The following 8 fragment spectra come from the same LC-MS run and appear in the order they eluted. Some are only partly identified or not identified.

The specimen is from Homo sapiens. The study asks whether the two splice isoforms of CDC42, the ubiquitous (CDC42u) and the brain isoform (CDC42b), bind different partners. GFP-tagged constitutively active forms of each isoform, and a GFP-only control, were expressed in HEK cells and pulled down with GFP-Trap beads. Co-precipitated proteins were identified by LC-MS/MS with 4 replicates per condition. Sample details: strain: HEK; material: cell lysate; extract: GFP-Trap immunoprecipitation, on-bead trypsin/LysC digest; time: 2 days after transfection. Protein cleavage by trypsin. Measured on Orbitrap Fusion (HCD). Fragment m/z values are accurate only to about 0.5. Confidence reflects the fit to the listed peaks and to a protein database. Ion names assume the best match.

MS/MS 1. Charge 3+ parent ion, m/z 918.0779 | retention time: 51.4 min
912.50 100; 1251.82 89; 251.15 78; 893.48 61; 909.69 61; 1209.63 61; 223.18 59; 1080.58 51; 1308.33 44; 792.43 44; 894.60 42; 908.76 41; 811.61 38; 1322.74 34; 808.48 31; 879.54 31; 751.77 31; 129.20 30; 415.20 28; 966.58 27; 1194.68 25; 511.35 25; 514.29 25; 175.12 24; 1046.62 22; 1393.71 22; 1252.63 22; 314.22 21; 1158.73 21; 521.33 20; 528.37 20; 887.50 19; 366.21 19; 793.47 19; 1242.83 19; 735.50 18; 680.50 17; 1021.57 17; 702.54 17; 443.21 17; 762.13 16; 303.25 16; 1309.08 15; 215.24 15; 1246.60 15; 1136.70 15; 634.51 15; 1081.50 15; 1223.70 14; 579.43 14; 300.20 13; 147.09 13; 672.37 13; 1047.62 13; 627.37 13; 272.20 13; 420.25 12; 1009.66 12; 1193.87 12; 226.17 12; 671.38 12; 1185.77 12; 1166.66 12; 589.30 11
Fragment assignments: y1 175.12; y3 420.25; y4 521.33; y6 735.50; y7 792.43; y8 893.48; y9 1021.57; y9++ 511.35; y10 1136.70; y22++ 1158.73; y24++ 1251.82; y25++ 1308.33; b2 251.15; b3 366.21; b20++ 1009.66; y2-NH3 272.20; y13-H2O++ 702.54; b24-H2O++ 1223.70; a2 223.18; y7 M+1 793.47; y8 M+1 894.60
Peptide candidates: {"HLDACETM[+15.9949]GNATAICS[-18.0106]DKTGTLTMNR": "less likely", "HLDACETM[+15.9949]GNAT[-18.0106]AICSDKTGTLTMNR": "less likely", "HLDACET[-18.0106]M[+15.9949]GNATAICSDKTGTLTMNR": "less likely", "HLDACE[-18.0106]TM[+15.9949]GNATAICSDKTGTLTMNR": "less likely"}
The doubt is over which residue is modified.

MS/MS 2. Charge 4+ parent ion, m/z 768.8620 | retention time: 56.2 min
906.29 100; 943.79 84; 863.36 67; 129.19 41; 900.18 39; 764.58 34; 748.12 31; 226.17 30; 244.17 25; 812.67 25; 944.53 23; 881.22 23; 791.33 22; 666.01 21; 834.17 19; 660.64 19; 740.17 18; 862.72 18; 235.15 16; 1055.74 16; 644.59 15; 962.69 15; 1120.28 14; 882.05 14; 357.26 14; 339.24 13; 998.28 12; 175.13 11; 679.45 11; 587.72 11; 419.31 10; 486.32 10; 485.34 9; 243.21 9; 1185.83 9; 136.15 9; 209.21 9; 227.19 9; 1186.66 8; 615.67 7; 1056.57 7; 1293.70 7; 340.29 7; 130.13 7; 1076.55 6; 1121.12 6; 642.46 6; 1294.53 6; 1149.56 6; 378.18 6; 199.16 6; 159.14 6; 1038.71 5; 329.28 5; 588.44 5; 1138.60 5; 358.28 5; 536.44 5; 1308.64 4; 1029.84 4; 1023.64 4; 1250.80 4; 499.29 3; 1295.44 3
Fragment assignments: y1 175.13; y3 419.31; y10++ 615.67; y11++ 679.45; y12++ 748.12; y12+++ 499.29; y13++ 812.67; y14++ 881.22; y14+++ 587.72; y15++ 962.69; y16++ 998.28; y16+++ 666.01; y17++ 1055.74; y18++ 1120.28; y19++ 1185.83; y23+++ 943.79; b2 244.17; b3 357.26; b4 486.32; b2-H2O 226.17; b3-H2O 339.24; b8-H2O 944.53; a3 329.28; precursor-H2O++++ 764.58; Imm-Y 136.15; b3 M+1 358.28
Peptide candidates: {"DKLESEMEDAYHEHQANLLRQDLMR with an M+1 precursor": "more likely than not"}

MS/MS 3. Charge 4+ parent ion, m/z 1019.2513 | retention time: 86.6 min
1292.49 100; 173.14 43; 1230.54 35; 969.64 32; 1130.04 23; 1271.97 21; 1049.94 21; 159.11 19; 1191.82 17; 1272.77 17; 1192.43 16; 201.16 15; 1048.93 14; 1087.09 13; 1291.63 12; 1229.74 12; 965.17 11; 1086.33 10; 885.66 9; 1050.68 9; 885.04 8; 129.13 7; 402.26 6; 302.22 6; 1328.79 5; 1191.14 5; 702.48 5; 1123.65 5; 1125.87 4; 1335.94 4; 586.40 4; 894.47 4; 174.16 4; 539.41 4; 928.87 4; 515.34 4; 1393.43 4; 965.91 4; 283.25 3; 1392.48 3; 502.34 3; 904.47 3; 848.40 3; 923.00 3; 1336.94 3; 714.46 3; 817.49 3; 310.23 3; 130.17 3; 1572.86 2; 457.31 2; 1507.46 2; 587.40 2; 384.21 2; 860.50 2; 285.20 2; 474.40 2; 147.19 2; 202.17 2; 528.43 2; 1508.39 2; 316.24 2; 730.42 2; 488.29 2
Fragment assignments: y1 147.19; y2 310.23; y3 457.31; y4 528.43; y9 1192.43; y20++ 1271.97; y21++ 1335.94; y22++ 1392.48; y25+++ 1048.93; y26+++ 1086.33; y29+++ 1229.74; y30+++ 1291.63; b2 201.16; b4 502.34; b6 817.49; y1-H2O 129.13; a2 173.14; y21-H2O+++ or b21+++ 885.04; Imm-W 159.11
Peptide candidates: {"TVWDWELMNDIKPIWQRPSKEVEEDEYKAFYK with an M+1 precursor": "more likely than not", "TVWDWELMN[+0.9840]DIKPIWQRPSKEVEEDEYKAFYK": "less likely", "TVWDWELMNDIKPIWQ[+0.9840]RPSKEVEEDEYKAFYK": "less likely"}

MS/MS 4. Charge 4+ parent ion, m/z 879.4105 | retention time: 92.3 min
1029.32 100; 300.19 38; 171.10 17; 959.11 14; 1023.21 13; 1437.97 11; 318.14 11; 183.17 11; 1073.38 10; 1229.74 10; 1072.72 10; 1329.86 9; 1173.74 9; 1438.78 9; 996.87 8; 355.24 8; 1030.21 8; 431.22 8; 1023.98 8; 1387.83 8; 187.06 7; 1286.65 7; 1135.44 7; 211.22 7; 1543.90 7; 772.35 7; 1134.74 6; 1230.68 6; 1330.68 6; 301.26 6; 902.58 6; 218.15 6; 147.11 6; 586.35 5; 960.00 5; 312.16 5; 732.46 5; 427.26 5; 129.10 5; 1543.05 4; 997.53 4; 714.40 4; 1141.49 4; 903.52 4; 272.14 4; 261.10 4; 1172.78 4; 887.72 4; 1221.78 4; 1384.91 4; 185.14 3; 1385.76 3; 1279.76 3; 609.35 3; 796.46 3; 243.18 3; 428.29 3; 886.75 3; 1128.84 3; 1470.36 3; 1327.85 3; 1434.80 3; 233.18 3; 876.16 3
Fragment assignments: none
Peptide candidates: unassigned

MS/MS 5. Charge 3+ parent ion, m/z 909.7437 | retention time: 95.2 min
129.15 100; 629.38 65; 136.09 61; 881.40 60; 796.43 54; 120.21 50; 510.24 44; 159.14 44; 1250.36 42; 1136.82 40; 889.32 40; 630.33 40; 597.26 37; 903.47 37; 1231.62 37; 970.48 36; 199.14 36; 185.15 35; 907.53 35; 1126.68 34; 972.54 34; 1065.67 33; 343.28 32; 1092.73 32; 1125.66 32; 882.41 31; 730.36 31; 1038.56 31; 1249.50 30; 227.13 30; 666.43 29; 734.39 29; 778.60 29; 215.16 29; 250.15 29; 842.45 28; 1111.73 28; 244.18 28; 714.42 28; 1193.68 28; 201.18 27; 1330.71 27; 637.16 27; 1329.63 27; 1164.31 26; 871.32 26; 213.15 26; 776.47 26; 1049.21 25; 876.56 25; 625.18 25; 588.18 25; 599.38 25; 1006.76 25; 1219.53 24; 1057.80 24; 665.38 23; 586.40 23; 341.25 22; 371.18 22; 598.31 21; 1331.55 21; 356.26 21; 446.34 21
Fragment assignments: y2 250.15; y4 510.24; y5 597.26; y6 734.39; y7 881.40; y9 1125.66; y11 1329.63; y11++ 665.38; y13++ 796.43; b8 907.53; b11 1249.50; b11++ 625.18; y1-H2O 129.15; b8-H2O 889.32; a2 159.14; Imm-F 120.21; Imm-Y 136.09; y7 M+1 882.41; y11 M+1 1330.71
Peptide candidates: {"EGNDKDFTLNDFGFMIFHSPYCK with an M+2 precursor": "highly likely"}

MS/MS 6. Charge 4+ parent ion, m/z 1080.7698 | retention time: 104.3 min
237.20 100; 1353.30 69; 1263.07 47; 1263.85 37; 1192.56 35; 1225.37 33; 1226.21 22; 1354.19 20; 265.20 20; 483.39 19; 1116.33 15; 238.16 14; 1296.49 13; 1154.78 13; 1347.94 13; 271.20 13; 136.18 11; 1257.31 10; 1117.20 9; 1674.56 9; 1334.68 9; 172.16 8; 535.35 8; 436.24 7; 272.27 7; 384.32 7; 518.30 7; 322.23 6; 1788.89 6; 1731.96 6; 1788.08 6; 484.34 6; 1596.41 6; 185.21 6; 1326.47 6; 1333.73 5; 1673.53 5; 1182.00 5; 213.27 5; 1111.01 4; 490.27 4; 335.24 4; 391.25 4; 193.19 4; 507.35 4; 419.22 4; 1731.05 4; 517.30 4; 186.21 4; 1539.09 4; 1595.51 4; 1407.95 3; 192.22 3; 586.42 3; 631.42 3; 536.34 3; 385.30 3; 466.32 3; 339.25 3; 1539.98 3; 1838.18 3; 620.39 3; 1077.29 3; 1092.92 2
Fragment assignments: y4 483.39; y5 620.39; y27++ 1595.51; y29++ 1673.53; y29+++ 1116.33; y30++ 1731.05; y32+++ 1225.37; y33+++ 1263.07; y35+++ 1333.73; b2 265.20; b3 322.23; b4 436.24; b5 535.35; y4-NH3 466.32; b4-NH3 419.22; b5-H2O 517.30; b5-NH3 518.30; b6-NH3 631.42; a2 237.20; a5 507.35; Imm-Y 136.18; y4 M+1 484.34; b5 M+1 536.34
Peptide candidates: {"TYGNVLVLDGVIQCTERD[-18.0106]EFSYQEM[+15.9949]IANLPLCSHPNPR": "less likely", "TYGNVLVLDGVIQCT[-18.0106]ERDEFSYQEM[+15.9949]IANLPLCSHPNPR": "less likely", "TYGNVLVLDGVIQCTE[-18.0106]RDEFSYQEM[+15.9949]IANLPLCSHPNPR": "less likely", "TYGNVLVLDGVIQCTERDE[-18.0106]FSYQEM[+15.9949]IANLPLCSHPNPR": "less likely"}
The doubt is over which residue is modified.

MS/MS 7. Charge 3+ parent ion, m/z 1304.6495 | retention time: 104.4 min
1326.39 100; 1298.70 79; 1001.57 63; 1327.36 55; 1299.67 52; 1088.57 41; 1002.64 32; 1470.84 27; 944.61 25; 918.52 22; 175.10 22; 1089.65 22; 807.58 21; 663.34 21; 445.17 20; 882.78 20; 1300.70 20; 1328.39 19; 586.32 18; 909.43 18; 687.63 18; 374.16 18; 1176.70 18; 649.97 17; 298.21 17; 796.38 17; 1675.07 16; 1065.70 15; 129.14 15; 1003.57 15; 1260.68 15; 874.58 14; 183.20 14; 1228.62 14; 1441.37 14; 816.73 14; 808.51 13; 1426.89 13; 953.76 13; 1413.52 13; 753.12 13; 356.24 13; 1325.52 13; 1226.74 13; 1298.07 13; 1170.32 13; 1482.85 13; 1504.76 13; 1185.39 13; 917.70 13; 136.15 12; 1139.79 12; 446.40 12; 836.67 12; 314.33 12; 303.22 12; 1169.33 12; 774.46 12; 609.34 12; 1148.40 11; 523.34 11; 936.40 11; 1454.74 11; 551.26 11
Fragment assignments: y1 175.10; y2 303.22; y3 374.16; y4 445.17; y6 663.34; y9 1001.57; y10 1088.57; y12 1298.70; y12++ 649.97; y13 1413.52; y14 1470.84; y16 1675.07; b5 551.26; b7 807.58; b10 1176.70; b13 1504.76; b13++ 753.12; b15++ 882.78; y3-H2O 356.24; y7-NH3 774.46; y21-H2O++ 1065.70; a5 or b9-H2O++ 523.34; b17++ or y18++ 953.76; y24++ or b11-NH3 1260.68; b7 M+1 808.51; y9 M+1 1002.64; y10 M+1 1089.65; y12 M+1 1299.67
Peptide candidates: {"QTIAHQQQQLTNLQMAAVTMGFGDPLSPLQSMAAQR with an M+1 precursor": "highly likely"}

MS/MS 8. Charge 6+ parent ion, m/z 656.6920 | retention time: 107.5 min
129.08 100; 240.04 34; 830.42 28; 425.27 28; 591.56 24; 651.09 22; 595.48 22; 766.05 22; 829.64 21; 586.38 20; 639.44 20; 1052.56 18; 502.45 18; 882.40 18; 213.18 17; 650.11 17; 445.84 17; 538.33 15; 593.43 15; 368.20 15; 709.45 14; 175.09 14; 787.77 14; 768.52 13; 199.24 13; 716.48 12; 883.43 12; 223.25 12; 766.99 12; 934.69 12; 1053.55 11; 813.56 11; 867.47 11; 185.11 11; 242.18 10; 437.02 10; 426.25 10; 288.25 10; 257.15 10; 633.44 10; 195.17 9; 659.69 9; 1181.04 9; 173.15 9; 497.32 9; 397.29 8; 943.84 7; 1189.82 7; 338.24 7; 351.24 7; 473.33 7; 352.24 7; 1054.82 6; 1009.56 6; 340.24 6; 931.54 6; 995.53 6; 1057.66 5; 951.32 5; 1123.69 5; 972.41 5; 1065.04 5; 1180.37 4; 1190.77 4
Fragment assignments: y1 175.09; y2 288.25; y3 425.27; y3++ 213.18; y4 538.33; y5 639.44; y6 768.52; y7 882.40; y8 995.53; y9 1052.56; y10 1189.82; y10++ 595.48; y12++ 709.45; y13++ 766.05; y18++ 1065.04; y20++ 1180.37; y26+++ 1009.56; b2 257.15; b2++ 129.08; b2-NH3 240.04; b3-NH3 368.20; y3 M+1 426.25; y7 M+1 883.43; y9 M+1 1053.55; y10 M+1 1190.77
Peptide candidates: {"QQQEGLSHLISIIKDDLEDIKLVEHGLNETIHIR with an M+1 precursor": "almost certain"}